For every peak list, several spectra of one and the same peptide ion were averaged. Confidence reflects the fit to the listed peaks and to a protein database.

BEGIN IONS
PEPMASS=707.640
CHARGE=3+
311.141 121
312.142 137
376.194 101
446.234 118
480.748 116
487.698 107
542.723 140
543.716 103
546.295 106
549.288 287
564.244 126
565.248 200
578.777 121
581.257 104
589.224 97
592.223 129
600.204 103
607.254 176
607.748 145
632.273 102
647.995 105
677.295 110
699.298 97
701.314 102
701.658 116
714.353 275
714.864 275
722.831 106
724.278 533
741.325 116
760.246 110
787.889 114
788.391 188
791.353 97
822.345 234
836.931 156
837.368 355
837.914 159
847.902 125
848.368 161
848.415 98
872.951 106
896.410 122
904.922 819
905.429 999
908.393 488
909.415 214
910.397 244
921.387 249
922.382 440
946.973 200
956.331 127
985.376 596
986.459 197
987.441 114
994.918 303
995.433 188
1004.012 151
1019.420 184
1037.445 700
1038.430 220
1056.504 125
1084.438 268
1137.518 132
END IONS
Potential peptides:
- KPC(+57.02)PEEEDVEAIC(+57.02)HFFN (99%)
Molecular formula: C92H133N23O31S2
Theoretical neutral mass: 2119.8979 Da
Share of listed intensity explained: 37%
Backbone bonds with an ion: 9 of 16
Residues whose order the peaks leave open: K1-E6, E7-D8, H14-F15
Peak assignments: {"b9(2+)": 542.723, "y4": 564.244, "int. C(+57.02)HFF": 592.223, "int. PEEED": 600.204, "b10(2+)": 607.254, "b10(2+) isotope": 607.748, "b12(2+)": 699.298, "p-18(3+)": 701.658, "y5": 724.278, "b6": 741.325, "y6": 837.368, "y7": 908.393, "b15(2+)": 921.387, "b8": 985.376, "b16(2+)": 994.918, "b16(2+) isotope": 995.433, "y8-18": 1019.420, "y8": 1037.445, "b9": 1084.438}

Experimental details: The sample comes from Zea mays. The technique used to fragment the peptides was CID.